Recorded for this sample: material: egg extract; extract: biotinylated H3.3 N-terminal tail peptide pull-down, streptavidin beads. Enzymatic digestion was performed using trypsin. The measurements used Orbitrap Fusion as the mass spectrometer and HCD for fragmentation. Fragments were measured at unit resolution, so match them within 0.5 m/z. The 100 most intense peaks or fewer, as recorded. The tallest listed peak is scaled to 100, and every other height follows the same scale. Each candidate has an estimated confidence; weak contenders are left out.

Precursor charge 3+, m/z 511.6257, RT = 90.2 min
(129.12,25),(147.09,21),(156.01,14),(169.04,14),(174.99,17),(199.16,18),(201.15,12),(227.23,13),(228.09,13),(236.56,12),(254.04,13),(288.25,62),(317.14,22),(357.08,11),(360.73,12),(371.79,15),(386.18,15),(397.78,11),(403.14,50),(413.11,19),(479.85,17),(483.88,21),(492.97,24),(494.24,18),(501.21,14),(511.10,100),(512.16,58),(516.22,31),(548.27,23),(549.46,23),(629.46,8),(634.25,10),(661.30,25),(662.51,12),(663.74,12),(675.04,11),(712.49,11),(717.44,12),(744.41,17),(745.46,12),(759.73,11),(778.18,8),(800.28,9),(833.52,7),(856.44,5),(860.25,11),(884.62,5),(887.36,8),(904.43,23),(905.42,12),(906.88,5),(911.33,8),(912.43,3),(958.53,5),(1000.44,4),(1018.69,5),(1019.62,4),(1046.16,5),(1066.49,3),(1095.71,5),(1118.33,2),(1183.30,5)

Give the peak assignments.
174.99 y1, 288.25 y2, 403.14 y3, 516.22 y4, 629.46 y5, 744.41 y6, 492.97 y8^2+, 548.27 b4, 661.30 b5, 904.43 b7, 887.36 b7-17, 1000.44 b8-17, 386.18 y3-17 or b6-18^2+, 905.42 b7 iso1

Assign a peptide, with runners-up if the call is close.
1) IRFMLQDLIDLR, probability 0.90
2) IRFMLQDIIDLR, probability 0.05
The I/L forms fit the peaks equally well.